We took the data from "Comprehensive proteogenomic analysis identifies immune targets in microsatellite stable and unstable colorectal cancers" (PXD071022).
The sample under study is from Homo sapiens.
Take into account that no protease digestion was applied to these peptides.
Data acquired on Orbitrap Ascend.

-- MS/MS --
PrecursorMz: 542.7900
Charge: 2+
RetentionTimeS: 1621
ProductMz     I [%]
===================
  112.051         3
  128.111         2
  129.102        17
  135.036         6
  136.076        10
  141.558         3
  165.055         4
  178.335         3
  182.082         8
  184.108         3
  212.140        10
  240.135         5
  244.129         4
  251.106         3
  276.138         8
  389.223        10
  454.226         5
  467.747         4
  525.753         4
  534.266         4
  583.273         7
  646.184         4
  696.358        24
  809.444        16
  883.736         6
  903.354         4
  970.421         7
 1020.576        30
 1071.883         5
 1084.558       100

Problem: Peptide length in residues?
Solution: Peptide length = 9 residues.

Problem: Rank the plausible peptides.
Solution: M[Oxidation]KIIEKSGY 99%

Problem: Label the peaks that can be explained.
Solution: [(182.082, "y1 +Y"), (454.226, "y4 +KSG"), (583.273, "y5 +E"), (696.358, "y6 +I"), (809.444, "y7 +I"), (276.138, "b2 +M[Oxidation]K"), (389.223, "b3 +I"), (212.140, "b2-CH4SO"), (136.076, "immonium Y")]

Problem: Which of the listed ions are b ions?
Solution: b2 and b3.

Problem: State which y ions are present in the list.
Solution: y1, y4, y5, y6 and y7.